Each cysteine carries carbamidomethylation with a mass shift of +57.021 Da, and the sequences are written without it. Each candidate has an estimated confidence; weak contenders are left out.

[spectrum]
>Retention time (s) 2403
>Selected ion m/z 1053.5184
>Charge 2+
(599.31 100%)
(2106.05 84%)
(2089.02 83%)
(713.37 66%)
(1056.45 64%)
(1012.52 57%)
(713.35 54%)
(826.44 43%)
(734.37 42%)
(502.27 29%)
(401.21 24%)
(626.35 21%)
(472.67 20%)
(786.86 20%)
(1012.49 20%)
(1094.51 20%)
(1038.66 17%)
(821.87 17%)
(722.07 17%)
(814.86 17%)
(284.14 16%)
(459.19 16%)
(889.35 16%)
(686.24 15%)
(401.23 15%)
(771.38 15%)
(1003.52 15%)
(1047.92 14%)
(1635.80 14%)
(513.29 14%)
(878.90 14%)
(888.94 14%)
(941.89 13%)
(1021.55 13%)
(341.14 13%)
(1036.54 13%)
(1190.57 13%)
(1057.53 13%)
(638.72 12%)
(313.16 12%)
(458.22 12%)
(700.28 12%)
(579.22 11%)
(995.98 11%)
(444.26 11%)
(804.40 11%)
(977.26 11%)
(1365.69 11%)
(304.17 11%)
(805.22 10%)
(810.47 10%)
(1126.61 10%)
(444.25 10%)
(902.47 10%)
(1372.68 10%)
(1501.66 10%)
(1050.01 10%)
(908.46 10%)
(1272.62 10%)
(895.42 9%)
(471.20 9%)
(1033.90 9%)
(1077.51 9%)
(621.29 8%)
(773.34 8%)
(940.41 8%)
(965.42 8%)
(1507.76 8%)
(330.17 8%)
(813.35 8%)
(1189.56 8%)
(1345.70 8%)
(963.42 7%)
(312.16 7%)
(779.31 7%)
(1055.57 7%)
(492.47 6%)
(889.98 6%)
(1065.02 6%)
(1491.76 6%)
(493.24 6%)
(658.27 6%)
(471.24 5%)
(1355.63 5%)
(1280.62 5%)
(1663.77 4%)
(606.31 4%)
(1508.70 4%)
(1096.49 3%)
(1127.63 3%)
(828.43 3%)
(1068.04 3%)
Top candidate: VTEIYQSCIWLNPTPER (99%)
Chemical formula: C94H144N24O29S | Theoretical neutral mass: 2105.0252 Da | Precursor error: -1.4 ppm | Intensity explained: 33% | Bond coverage: 10 of 16 | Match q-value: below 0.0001 | Protein match: VWA domain-containing protein (CCNA_02155, A0A0H3C952) | Location: 339-355 | Protein's organism: Caulobacter vibrioides
Fragment annotation:
y2 304.17
b3 330.17
y4 502.27
y5 599.31
b5 606.31
y6 713.35
b6 734.37
y7 826.44
y14(2+) 888.94
b8-18 963.42
y8 1012.52
b9-17 1077.51
b9 1094.51
b10 1280.62
y11-17 1355.63
y11 1372.68
y13 1663.77
p 2106.05

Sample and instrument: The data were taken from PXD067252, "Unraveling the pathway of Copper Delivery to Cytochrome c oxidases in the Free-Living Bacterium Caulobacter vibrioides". The specimen is from Caulobacter vibrioides NA1000. Recorded for this sample: strain: NA1000; material: whole cells. The protease used was trypsin. Measured on timsTOF Pro.